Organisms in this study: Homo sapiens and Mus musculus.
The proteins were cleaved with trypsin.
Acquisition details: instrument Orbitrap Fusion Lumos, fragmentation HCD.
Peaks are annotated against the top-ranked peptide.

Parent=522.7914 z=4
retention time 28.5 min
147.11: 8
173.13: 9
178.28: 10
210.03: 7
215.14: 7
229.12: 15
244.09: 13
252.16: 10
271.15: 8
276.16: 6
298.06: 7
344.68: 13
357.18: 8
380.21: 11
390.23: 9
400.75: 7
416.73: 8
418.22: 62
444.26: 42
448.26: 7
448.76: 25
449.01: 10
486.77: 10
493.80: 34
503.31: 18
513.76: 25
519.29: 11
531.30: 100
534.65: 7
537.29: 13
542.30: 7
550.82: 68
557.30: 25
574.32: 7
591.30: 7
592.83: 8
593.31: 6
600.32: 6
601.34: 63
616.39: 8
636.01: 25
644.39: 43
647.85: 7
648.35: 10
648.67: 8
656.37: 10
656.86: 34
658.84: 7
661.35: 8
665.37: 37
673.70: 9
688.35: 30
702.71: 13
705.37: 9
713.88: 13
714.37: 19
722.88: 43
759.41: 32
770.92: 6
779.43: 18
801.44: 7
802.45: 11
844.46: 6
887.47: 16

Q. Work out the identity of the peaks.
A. 147.11 y1; 400.75 y7++; 444.26 y8++; 493.80 y9++; 550.82 y10++; 601.34 y11++; 665.37 y12++; 722.88 y13++; 779.43 y14++; 271.15 b2; 418.22 b3; 531.30 b4; 644.39 b5; 759.41 b6; 380.21 b6++; 887.47 b7; 542.30 y10-NH3++; 592.83 y11-NH3++; 656.37 y12-H2O++; 656.86 y12-NH3++; 713.88 y13-H2O++; 714.37 y13-NH3++; 770.92 y14-NH3++; 390.23 a3; 503.31 a4; 616.39 a5; 229.12 int. LD; 244.09 int. DQ; 357.18 int. LDQ

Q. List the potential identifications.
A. RNFILDQTNVSAAAQRRK
Estimated confidence: 99%
Other contenders: nothing close

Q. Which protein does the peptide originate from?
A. Heterogeneous nuclear ribonucleoprotein U (HNRNPU, Q00839, Homo sapiens), residues 575 to 592; it is shared, with other genes numbering 1.

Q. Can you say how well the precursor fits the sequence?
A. The error is +0.8 ppm, given a calculated m/z of 522.7910.